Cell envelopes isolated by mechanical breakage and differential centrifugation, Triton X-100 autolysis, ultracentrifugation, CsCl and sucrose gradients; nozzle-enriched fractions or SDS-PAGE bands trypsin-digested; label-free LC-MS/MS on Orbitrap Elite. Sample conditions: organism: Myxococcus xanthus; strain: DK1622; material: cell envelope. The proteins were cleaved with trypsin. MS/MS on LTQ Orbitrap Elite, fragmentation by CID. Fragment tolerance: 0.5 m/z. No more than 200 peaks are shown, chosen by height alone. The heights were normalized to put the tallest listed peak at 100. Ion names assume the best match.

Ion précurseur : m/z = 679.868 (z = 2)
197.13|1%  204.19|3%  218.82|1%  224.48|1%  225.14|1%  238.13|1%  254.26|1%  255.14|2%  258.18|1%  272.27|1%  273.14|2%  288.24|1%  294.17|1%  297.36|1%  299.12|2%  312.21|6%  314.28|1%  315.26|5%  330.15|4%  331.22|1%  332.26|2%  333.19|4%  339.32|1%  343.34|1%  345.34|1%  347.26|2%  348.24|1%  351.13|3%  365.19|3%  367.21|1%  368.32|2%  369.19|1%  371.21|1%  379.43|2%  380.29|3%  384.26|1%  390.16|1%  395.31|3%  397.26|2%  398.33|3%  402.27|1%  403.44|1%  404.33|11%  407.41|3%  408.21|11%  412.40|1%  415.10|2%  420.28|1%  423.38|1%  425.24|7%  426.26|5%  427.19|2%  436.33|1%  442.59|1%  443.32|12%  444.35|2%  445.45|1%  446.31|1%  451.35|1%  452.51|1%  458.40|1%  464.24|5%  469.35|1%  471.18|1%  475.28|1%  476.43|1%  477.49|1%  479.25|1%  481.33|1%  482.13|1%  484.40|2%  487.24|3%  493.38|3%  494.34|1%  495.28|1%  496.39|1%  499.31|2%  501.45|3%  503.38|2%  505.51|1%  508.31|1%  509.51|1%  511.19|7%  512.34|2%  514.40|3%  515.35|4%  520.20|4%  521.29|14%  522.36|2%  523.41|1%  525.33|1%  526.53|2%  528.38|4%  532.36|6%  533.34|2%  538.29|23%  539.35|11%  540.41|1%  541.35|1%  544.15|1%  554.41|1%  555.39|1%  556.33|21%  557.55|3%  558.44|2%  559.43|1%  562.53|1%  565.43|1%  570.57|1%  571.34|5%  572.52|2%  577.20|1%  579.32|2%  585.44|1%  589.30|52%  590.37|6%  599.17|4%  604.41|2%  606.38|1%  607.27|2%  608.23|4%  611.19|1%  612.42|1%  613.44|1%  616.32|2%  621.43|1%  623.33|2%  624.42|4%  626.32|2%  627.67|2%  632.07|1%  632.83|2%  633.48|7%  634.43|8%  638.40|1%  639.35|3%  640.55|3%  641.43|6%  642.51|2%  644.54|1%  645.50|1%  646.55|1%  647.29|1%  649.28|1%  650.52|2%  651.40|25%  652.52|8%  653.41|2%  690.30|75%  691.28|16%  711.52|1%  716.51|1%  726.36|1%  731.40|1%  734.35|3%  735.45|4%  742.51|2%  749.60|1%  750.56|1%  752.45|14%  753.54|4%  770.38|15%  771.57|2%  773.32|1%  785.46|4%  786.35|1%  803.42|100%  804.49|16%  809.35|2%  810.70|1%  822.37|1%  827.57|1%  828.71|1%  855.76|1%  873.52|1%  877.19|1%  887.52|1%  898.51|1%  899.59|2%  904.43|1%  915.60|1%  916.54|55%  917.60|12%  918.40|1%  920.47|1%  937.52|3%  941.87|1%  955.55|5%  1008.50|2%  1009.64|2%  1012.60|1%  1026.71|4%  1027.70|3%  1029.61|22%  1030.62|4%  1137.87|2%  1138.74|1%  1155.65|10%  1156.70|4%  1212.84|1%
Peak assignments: 204.19 y2 +GK, 333.19 y3 +E, 404.33 y4 +A, 532.36 y5 +Q, 589.30 y6 +G, 690.30 y7 +T, 803.42 y8 +I, 916.54 y9 +L, 1029.61 y10 +L, 330.15 b4, 443.32 b5 +L, 556.33 b6 +L, 770.38 b8 +IT, 955.55 b10 +GQ, 1026.71 b11 +A, 1155.65 b12 +E, 315.26 y3-H2O, 571.34 y6-H2O, 785.46 y8-H2O, 312.21 b4-H2O, 425.24 b5-H2O, 538.29 b6-H2O, 752.45 b8-H2O, 937.52 b10-H2O, 528.38 a6, 641.43 a7, 651.40 b7-H2O or y13++, 444.35 b5 13C, 533.34 y5 13C, 572.52 y6-H2O 13C, 590.37 y6 13C, 691.28 y7 13C, 771.57 b8 13C, 786.35 y8-H2O 13C, 804.49 y8 13C, 917.60 y9 13C, 1027.70 b11 13C, 1030.62 y10 13C, 1156.70 b12 13C
First choice: GSGQLLITGQAEGK
Estimated confidence: very strong, 99%
Could also be: n/a
Modifications: none
Theoretical neutral mass: 1357.7201 Da
Cleavage: one end was not made by the enzyme
Residues whose order the peaks leave open: G1-Q4, G13-K14